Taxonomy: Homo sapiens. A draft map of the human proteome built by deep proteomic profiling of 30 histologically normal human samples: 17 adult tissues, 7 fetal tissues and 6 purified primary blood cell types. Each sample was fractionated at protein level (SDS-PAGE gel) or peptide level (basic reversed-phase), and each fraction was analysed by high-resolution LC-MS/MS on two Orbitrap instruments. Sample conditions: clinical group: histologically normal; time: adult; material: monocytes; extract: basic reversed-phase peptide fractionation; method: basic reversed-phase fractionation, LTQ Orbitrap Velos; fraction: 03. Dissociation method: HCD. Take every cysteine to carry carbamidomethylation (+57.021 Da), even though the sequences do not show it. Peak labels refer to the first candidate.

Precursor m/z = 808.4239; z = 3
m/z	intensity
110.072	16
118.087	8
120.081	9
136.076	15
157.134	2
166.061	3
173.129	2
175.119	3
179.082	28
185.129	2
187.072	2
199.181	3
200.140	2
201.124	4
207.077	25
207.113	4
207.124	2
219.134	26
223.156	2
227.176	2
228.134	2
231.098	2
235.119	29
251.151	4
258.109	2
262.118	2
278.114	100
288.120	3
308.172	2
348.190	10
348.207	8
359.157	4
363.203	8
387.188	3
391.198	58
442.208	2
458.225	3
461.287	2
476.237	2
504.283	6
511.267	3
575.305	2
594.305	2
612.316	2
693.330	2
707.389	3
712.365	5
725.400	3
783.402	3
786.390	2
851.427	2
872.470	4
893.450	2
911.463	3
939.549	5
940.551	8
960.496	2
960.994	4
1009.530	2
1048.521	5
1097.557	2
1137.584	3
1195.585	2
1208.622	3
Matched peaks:
y1+: 118.087
y2+: 219.134
y5+: 476.237
y6+: 575.305
y7+: 712.365
y8+: 783.402
y9+: 911.463
y10+: 1048.521
y11+: 1195.585
y17++: 960.496
b1+: 207.077
b2+: 278.114
b3+: 391.198
b4+: 504.283
y2-H2O+: 201.124
y4-H2O+: 387.188
y5-H2O+: 458.225
y9-H2O+: 893.450
a1+: 179.082
a3+: 363.203
internal-AL-CO: 157.134
internal-AL: 185.129
internal-GE: 187.072
internal-LL-CO: 199.181
internal-PH-CO: 207.124
internal-HL-CO: 223.156
internal-LL: 227.176
internal-VAG: 228.134
internal-ET: 231.098
internal-PH: 235.119
internal-HL: 251.151
internal-AGE: 258.109
internal-GET: 288.120
internal-AHV: 308.172
internal-LPH: 348.207
internal-AGET: 359.157
internal-LLPH: 461.287
internal-PHLY: 511.267
internal-PHLYT: 612.316
internal-PHLYTL: 725.400
immonium H: 110.072
immonium F: 120.081
immonium Y: 136.076
y17++ M+1: 960.994
Match: [Carbamyl]-YALLPHLYTLFHQAHVAGETV, 99%
Modified residues: carbamylation on the N-terminus
Formula: C114H167N29O30
Calculated monoisotopic mass: 2422.2434 Da
Mass error: +2.7 ppm
Intensity explained: 87%
Bonds covered: 13 of 20
Protein match: Lysosomal alpha-glucosidase (GAA, P10253)
Stretches of unproven order: P5-L10, A17-E19